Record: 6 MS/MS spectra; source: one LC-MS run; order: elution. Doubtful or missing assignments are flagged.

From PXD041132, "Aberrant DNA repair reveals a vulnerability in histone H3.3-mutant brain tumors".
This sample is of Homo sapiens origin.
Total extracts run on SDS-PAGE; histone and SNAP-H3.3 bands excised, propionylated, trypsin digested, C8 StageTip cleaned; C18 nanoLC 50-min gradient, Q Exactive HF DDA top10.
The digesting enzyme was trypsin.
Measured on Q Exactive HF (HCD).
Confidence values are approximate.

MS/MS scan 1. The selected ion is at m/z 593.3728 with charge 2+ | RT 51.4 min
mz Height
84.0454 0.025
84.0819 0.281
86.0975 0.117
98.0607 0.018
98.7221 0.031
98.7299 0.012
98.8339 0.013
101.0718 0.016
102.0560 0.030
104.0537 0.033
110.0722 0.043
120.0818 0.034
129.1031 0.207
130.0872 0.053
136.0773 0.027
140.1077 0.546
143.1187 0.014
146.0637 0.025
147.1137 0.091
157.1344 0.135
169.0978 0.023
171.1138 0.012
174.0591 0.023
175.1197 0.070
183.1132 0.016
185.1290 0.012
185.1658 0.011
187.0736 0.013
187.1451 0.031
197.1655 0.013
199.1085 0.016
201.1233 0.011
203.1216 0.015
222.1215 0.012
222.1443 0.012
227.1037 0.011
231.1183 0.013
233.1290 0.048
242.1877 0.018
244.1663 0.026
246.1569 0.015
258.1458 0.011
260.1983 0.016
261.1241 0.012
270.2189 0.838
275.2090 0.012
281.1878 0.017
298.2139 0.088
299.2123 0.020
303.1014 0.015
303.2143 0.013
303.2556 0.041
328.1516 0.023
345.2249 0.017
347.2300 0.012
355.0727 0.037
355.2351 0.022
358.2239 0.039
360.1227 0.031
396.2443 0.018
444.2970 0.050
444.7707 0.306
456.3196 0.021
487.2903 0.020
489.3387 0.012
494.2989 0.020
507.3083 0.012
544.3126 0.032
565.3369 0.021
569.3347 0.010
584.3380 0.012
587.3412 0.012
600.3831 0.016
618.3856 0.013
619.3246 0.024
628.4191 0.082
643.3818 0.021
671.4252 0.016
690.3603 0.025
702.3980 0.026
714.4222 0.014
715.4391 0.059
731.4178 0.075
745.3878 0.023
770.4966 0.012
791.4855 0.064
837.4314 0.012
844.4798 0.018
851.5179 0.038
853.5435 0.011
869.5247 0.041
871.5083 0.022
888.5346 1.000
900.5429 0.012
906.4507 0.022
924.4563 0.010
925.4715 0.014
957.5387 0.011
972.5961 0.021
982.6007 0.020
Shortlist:
- K(prop)IPYK(prop)VVAR (85%)
- none of these (15%)
Theoretical neutral mass: 1184.7281 Da
From protein: UDP-glucose 4-epimerase (GALE, Q14376)
Protein's organism: Homo sapiens
Measured neutral mass: 1184.731 Da
Residues whose order the peaks leave open: K1-I2
Peak labels:
- 86.0975: L/I immonium
- 136.0773: Y immonium
- 143.1187: VA-28 internal
- 157.1344: a1
- 171.1138: VA internal
- 175.1197: y1
- 233.1290: PY-28 internal
- 246.1569: y2
- 261.1241: PY internal
- 270.2189: a2
- 281.1878: b2-17
- 298.2139: b2
- 345.2249: y3
- 396.2443: y6(2+)
- 444.2970: y4
- 444.7707: y7(2+)
- 544.3126: PYK(prop)V internal
- 628.4191: y5
- 643.3818: PYK(prop)VV internal
- 714.4222: PYK(prop)VVA internal
- 791.4855: y6
- 871.5083: y7-17
- 888.5346: y7

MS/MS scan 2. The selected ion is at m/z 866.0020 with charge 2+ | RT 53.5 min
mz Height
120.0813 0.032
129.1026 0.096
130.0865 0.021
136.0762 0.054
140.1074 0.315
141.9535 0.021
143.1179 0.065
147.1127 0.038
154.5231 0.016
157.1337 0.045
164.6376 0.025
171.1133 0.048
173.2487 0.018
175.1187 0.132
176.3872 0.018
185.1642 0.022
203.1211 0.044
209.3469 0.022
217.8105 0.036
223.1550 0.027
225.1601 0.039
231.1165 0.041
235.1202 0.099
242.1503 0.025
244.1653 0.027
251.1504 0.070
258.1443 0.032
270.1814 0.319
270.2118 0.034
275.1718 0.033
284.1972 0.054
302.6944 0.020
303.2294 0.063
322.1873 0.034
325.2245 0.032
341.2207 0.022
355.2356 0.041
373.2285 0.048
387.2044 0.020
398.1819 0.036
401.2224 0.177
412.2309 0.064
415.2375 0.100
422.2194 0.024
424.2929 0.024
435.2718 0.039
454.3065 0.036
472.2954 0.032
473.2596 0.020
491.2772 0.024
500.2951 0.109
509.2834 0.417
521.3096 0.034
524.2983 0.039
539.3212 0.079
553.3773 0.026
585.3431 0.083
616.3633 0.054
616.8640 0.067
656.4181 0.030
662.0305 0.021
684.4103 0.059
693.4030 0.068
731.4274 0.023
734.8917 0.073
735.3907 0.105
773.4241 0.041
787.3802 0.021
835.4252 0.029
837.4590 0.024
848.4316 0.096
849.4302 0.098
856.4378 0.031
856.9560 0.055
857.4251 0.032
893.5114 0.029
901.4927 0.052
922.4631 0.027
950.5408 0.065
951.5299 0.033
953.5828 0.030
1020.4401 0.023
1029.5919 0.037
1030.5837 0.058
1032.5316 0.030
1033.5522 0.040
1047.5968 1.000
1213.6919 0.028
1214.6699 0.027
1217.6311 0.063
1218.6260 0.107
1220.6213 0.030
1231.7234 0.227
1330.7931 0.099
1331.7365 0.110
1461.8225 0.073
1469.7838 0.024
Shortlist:
- GLVMVK(prop)PGSIK(prop)PHQK (90%)
Theoretical neutral mass: 1729.9913 Da
From protein: Elongation factor Tu, mitochondrial (TUFM, P49411)
Protein's organism: Homo sapiens
Measured neutral mass: 1729.989 Da
Residues whose order the peaks leave open: G1-L2, S9-I10
Peak labels:
- 129.1026: y1-18
- 130.0865: y1-17
- 143.1179: a2
- 147.1127: y1
- 171.1133: b2
- 203.1211: VM-28 internal
- 231.1165: VM internal
- 235.1202: PH internal
- 258.1443: y2-17
- 270.1814: b3
- 275.1718: y2
- 284.1972: VK(prop) internal
- 373.2285: a4
- 401.2224: b4
- 412.2309: y3
- 415.2375: MVK(prop) internal
- 472.2954: a5
- 500.2951: b5
- 509.2834: y4
- 524.2983: y9(2+)
- 539.3212: PGSIK(prop) internal
- 616.3633: y10(2+)
- 616.8640: y10(2+)+i
- 656.4181: a6
- 684.4103: b6
- 693.4030: y5
- 731.4274: y12(2+)
- 893.5114: y7
- 950.5408: y8
- 1029.5919: y9-18
- 1030.5837: y9-17
- 1047.5968: y9
- 1213.6919: y10-18
- 1231.7234: y10
- 1330.7931: y11
- 1461.8225: y12

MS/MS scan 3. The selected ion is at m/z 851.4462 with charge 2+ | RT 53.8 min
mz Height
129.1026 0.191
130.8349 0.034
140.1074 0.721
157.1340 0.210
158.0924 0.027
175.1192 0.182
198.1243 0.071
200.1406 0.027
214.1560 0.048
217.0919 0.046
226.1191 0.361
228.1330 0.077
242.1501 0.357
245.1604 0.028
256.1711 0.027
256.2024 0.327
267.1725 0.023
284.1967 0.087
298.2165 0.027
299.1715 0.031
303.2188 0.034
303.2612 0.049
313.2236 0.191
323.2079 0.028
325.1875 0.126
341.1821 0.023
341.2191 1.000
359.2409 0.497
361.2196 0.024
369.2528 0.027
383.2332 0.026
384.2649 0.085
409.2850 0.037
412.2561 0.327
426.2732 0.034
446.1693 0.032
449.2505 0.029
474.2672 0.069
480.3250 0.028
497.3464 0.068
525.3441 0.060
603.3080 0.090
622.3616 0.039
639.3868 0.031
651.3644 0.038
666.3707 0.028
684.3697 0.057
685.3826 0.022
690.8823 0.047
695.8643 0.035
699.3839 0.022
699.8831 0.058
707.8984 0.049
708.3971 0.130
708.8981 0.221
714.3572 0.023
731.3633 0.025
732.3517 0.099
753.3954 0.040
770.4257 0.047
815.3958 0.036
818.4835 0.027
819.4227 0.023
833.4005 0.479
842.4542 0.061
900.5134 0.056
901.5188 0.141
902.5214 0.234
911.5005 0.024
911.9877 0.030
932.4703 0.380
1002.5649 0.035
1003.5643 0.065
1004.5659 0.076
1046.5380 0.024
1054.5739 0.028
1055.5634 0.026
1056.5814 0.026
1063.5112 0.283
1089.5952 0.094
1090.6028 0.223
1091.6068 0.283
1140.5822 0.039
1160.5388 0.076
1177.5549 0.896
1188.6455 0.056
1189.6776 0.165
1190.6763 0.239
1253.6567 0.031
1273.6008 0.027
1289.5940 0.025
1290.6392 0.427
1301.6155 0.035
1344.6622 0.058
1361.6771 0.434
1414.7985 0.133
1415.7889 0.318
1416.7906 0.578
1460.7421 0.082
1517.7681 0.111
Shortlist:
- K(prop)GVAINMVTEEDK(prop)R (90%)
Theoretical neutral mass: 1700.8767 Da
From protein: Eukaryotic initiation factor 4A-I (EIF4A1, P60842)
Protein's organism: Homo sapiens
Measured neutral mass: 1700.878 Da
Residues whose order the peaks leave open: none
Peak labels:
- 157.1340: a1
- 158.0924: y1-17
- 175.1192: y1
- 200.1406: IN-28 internal
- 214.1560: a2
- 228.1330: IN internal
- 242.1501: b2
- 284.1967: VAI internal
- 299.1715: AIN internal
- 313.2236: a3
- 323.2079: b3-18
- 341.2191: b3
- 359.2409: y2
- 412.2561: b4
- 474.2672: y3
- 497.3464: a5
- 525.3441: b5
- 603.3080: y4
- 622.3616: b6-17
- 639.3868: b6
- 732.3517: y5
- 753.3954: b7-17
- 770.4257: b7
- 815.3958: y6-18
- 833.4005: y6
- 932.4703: y7
- 1063.5112: y8
- 1177.5549: y9
- 1273.6008: y10-17
- 1290.6392: y10
- 1361.6771: y11
- 1460.7421: y12
- 1517.7681: y13

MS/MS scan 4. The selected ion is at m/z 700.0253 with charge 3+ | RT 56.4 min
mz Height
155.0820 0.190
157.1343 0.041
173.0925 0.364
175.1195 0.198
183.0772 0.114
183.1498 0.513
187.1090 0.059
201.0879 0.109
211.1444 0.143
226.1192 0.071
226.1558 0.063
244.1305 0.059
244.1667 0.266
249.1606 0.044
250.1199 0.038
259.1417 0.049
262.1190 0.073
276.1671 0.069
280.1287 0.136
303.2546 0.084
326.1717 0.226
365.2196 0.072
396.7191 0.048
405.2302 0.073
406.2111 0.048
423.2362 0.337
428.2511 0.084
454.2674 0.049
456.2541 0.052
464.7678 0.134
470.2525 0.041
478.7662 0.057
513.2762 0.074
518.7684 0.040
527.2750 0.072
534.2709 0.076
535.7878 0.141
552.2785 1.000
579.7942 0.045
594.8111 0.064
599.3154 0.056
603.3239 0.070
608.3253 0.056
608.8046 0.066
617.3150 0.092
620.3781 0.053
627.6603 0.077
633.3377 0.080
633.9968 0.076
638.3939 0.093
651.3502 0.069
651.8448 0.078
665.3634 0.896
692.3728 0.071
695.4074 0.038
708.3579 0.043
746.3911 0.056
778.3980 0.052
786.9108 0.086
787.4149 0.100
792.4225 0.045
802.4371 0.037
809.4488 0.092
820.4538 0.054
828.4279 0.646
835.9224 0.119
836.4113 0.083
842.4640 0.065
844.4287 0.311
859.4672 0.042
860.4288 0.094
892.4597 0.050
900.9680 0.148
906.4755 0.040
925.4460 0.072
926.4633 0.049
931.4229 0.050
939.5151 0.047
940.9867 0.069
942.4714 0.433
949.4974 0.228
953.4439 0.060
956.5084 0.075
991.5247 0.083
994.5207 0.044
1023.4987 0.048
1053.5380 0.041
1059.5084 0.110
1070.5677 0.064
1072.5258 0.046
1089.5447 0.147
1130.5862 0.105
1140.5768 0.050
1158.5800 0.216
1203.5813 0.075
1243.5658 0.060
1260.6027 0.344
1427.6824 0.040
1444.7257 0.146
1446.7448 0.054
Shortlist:
- EAPIDKK(prop)GNFNYIEFTR (85%)
- EAPIDK(prop)KGNFNYIEFTR (5%)
Too few site-determining ions to place the modification firmly.
Theoretical neutral mass: 2097.0531 Da
Measured neutral mass: 2097.054 Da
Residues whose order the peaks leave open: E1-A2
Peak labels for the first candidate:
- 173.0925: a2
- 175.1195: y1
- 183.0772: b2-18
- 183.1498: PI-28 internal
- 201.0879: b2
- 211.1444: PI internal
- 244.1305: DK internal
- 259.1417: y2-17
- 262.1190: NF internal
- 276.1671: y2
- 280.1287: b3-18
- 326.1717: PID internal
- 405.2302: y3-18
- 406.2111: y3-17
- 423.2362: y3
- 428.2511: DKK(prop) internal
- 454.2674: PIDK internal
- 534.2709: y4-18
- 552.2785: y4
- 633.3377: y15(3+)
- 665.3634: y5
- 695.4074: PIDKK(prop)G internal
- 708.3579: b12-18(2+)
- 778.3980: y12-17(2+)
- 786.9108: y12(2+)
- 787.4149: y12(2+)+i
- 820.4538: b7-18
- 828.4279: y6
- 835.9224: y13-17(2+)
- 844.4287: y13(2+)
- 892.4597: y14-17(2+)
- 900.9680: y14(2+)
- 925.4460: y7-17
- 940.9867: y15-17(2+)
- 942.4714: y7
- 949.4974: y15(2+)
- 991.5247: b9-18
- 1089.5447: y8
- 1203.5813: y9
- 1260.6027: y10
- 1444.7257: y11

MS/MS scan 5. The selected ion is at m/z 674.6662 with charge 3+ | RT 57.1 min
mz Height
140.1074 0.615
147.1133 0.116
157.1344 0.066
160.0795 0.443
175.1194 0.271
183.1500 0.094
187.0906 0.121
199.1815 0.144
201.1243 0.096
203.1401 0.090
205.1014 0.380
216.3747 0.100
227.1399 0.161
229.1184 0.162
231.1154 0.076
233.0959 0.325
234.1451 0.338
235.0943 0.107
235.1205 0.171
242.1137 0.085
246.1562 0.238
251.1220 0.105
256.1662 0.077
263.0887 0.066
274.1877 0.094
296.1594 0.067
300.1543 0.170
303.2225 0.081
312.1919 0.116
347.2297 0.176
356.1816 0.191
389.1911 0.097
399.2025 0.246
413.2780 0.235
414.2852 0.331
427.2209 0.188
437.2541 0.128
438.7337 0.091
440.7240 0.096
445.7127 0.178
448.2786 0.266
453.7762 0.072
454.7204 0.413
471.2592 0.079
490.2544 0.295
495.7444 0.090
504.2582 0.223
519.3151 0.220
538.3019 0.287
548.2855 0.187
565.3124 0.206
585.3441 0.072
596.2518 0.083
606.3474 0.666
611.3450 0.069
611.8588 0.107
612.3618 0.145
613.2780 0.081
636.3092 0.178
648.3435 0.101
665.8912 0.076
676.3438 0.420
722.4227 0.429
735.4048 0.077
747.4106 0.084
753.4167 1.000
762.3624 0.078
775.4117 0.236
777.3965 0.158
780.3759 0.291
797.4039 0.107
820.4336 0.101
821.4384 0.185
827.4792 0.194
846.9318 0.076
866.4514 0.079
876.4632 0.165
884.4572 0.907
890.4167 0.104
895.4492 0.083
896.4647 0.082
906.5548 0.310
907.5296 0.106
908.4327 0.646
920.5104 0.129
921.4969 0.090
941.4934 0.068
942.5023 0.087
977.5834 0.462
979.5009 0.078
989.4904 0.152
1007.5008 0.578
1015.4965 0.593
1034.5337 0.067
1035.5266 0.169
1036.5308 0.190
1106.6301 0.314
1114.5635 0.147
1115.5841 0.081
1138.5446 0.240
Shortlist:
- MTPHEK(prop)QVMMFSATLSK (90%)
Theoretical neutral mass: 2020.9784 Da
From protein: Spliceosome RNA helicase DDX39B (DDX39B, Q13838)
Protein's organism: Homo sapiens
Measured neutral mass: 2020.977 Da
Residues whose order the peaks leave open: M1-T2, H4-E5
Peak labels:
- 147.1133: y1
- 201.1243: LS internal
- 205.1014: a2
- 231.1154: VM internal
- 233.0959: b2
- 234.1451: y2
- 235.0943: MM-28 internal
- 235.1205: PH internal
- 263.0887: MM internal
- 347.2297: y3
- 445.7127: b7-18(2+)
- 448.2786: y4
- 454.7204: b7(2+)
- 495.7444: b8-17(2+)
- 504.2582: b8(2+)
- 519.3151: y5
- 548.2855: PHEK(prop) internal
- 596.2518: b5
- 606.3474: y6
- 676.3438: PHEK(prop)Q internal
- 735.4048: y7-18
- 753.4167: y7
- 762.3624: b6-18
- 775.4117: PHEK(prop)QV internal
- 780.3759: b6
- 846.9318: y14(2+)
- 866.4514: y8-18
- 884.4572: y8
- 890.4167: b7-18
- 895.4492: y15(2+)
- 908.4327: b7
- 979.5009: a8
- 989.4904: b8-18
- 1007.5008: b8
- 1015.4965: y9
- 1114.5635: y10
- 1138.5446: b9

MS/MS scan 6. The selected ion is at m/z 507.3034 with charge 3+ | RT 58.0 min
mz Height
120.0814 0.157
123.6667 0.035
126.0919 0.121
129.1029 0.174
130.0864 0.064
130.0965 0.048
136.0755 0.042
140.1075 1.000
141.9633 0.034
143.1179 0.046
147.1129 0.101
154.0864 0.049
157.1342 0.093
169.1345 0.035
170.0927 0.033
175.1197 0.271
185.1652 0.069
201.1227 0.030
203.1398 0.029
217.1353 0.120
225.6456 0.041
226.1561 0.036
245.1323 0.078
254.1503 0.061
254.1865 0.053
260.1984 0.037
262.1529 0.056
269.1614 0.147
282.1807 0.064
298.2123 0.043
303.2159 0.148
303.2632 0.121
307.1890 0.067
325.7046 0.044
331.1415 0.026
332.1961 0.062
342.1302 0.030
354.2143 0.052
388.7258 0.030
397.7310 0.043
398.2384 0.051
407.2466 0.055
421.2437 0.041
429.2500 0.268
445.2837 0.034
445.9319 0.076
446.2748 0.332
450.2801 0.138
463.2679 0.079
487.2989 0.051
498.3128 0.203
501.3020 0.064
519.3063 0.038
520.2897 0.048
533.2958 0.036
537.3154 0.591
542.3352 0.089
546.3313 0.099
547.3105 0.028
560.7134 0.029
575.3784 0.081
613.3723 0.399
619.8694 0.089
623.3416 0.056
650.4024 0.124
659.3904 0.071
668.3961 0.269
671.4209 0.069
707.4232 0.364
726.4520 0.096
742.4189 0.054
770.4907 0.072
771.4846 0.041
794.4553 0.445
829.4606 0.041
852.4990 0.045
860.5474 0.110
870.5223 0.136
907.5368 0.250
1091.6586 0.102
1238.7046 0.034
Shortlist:
- (prop)-KPFK(prop)LSGLSFKR (75%)
- K(prop)PFK(prop)LSGLSFKR (15%)
Too few site-determining ions to place the modification firmly.
From protein: MARCKS-related protein (MARCKSL1, P49006)
Protein's organism: Homo sapiens
Measured neutral mass: 1518.888 Da
Peak labels for the first candidate:
- 120.0814: F immonium
- 157.1342: a1
- 175.1197: y1
- 201.1227: LS internal
- 217.1353: y3-17(2+)
- 225.6456: y3(2+)
- 254.1865: a2
- 269.1614: y4(2+)
- 282.1807: b2
- 298.2123: K(prop)L internal
- 303.2159: y2
- 307.1890: b4(2+)
- 325.7046: y5(2+)
- 332.1961: FK(prop) internal
- 354.2143: y6(2+)
- 388.7258: y7-18(2+)
- 397.7310: y7(2+)
- 398.2384: b6-18(2+)
- 407.2466: b6(2+)
- 429.2500: b3
- 445.2837: FK(prop)L internal
- 445.9319: y11(3+)
- 450.2801: y3
- 501.3020: prec-18(3+)
- 519.3063: y4-18
- 520.2897: y4-17
- 537.3154: y4
- 542.3352: PFK(prop)L internal
- 546.3313: y9(2+)
- 613.3723: b4
- 619.8694: y10(2+)
- 650.4024: y5
- 659.3904: y11-18(2+)
- 668.3961: y11(2+)
- 707.4232: y6
- 726.4520: b5
- 794.4553: y7
- 852.4990: b7-18
- 870.5223: b7
- 907.5368: y8
- 1091.6586: y9